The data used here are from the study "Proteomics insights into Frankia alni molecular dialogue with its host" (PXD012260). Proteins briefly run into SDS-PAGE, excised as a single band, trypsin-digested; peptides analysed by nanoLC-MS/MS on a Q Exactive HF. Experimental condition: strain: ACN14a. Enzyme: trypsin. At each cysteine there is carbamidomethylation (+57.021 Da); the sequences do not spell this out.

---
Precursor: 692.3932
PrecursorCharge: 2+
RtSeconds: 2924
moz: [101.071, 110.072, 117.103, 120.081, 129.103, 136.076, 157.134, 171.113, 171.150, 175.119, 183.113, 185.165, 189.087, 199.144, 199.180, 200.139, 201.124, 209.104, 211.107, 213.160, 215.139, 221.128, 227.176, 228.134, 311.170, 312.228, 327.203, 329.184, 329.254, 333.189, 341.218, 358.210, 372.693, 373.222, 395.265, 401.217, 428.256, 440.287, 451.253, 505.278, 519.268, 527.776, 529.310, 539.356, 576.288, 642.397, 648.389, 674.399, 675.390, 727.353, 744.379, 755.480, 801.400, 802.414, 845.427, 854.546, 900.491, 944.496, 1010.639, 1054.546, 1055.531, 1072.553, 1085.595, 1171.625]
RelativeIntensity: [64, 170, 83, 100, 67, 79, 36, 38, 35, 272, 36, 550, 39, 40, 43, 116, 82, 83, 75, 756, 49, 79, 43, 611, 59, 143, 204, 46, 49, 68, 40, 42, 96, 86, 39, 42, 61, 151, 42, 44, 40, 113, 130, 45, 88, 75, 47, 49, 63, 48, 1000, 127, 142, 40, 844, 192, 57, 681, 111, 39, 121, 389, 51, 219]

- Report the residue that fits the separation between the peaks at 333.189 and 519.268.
  A difference of 186.079 is observed; it matches tryptophan (W), residue mass 186.079.

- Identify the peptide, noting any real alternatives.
  LVVQVTPAGWSAR
Estimated confidence: almost certain

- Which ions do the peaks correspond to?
  101.071 (imm Q), 171.150 (internal VV-28), 175.119 (y_1), 183.113 (internal VT-18), 185.165 (a_2), 199.144 (internal VV), 200.139 (internal VQ-28), 201.124 (internal VT), 213.160 (b_2), 228.134 (internal VQ), 311.170 (internal QVT-18), 312.228 (b_3), 327.203 (internal VVQ), 329.184 (internal QVT), 333.189 (y_3), 372.693 (y_7(2+)), 440.287 (b_4), 519.268 (y_4), 527.776 (y_10-18(2+)), 539.356 (b_5), 576.288 (y_5), 727.353 (y_7-17), 744.379 (y_7), 845.427 (y_8), 944.496 (y_9), 1054.546 (y_10-18), 1055.531 (y_10-17), 1072.553 (y_10), 1171.625 (y_11)

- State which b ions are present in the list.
  b2, b3, b4 and b5.

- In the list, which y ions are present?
  y1, y3, y4, y5, y7, y8, y9, y10 and y11.

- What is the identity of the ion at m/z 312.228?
  Peak m/z 312.228 -> b_3: the first 3 residues (LVV), charge 1+.